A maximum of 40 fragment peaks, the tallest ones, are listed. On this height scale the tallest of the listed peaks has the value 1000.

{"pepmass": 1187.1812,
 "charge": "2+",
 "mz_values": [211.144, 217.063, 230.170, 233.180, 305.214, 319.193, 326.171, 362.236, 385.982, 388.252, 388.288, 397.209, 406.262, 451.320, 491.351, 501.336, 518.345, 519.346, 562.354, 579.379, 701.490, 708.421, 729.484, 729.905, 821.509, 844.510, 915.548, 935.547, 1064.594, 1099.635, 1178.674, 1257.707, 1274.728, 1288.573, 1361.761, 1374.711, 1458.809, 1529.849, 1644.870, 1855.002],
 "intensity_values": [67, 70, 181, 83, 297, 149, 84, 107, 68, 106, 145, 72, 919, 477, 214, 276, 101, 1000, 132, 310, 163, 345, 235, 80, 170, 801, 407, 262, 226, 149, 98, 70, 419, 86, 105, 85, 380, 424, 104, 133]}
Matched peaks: y1 451.32 | y2 579.38 | y3 708.42 | y4 821.51 | y5 935.55 | y6 1064.59 | y8 1274.73 | y9 1361.76 | y10 1458.81 | y10++ 729.91 | y11 1529.85 | y12 1644.87 | y14 1855.00 | b1 406.26 | b2 519.35 | b4 729.48 | b5 844.51 | b6 915.55 | b8 1099.64 | y2-NH3 562.35 | y8-NH3 1257.71 | b2-H2O 501.34 | a2 491.35 | a4 701.49 | parent-NH3++ 1178.67 | int. LP 211.14 | int. PID 326.17 | int. PIDA 397.21 | tag ion 305.21
Call: [+304.2071]-TLPIDAPSPLENLEQK[+304.2071]
Certainty: high, 99%
Formula: C94[13C]14H179N21[15N]4O33; Theoretical neutral mass: 2372.3448 Da; Bond coverage: 13 of 15; Specificity: one end was not made by the enzyme

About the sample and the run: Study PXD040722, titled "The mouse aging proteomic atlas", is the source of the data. The sample under study is from Mus musculus. The sample: strain: C57BL/6J; genotype: wild type; mixed in run: ages 6, 15, 24 and 30 months. The protease used was trypsin. The peptides were measured on Orbitrap Fusion Lumos.